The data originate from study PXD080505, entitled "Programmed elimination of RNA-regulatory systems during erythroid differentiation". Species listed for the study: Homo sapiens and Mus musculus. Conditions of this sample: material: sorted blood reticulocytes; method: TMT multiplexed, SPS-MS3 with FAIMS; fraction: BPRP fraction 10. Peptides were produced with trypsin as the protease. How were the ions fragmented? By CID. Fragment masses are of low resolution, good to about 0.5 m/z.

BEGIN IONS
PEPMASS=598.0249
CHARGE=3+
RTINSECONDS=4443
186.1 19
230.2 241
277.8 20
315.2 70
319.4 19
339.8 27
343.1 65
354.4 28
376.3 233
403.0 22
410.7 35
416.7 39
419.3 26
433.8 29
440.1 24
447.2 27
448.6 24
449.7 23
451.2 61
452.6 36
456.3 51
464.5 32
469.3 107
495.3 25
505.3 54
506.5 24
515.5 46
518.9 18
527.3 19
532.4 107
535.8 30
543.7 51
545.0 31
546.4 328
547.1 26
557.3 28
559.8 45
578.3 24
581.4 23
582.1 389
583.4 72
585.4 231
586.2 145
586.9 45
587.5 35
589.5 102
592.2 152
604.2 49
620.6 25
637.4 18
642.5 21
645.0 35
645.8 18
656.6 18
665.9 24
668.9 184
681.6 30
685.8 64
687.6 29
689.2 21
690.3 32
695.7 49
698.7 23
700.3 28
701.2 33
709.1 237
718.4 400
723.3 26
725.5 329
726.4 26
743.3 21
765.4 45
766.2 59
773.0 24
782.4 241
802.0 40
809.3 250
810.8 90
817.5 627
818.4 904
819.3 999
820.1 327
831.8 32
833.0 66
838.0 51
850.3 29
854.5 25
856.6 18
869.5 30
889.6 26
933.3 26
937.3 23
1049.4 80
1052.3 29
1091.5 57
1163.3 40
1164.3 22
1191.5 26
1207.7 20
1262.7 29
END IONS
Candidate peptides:
- [+229.1629]-LLEGTIVNVPEK[+229.1629] + a sodium ion in place of a proton (+21.982 Da) (site open) [90%]
Peak annotations:
y11++ 725.5
b11++ 709.1
y1+ 376.3
b3+ 585.4
y10++ 668.9
precursor-H2O+++ 592.2
y7+ 1049.4
b1+ 343.1
b2+ 456.3
b5+ 743.3
b4+ 642.5
y9+ 1207.7
y2+ 527.3
b6+ 856.6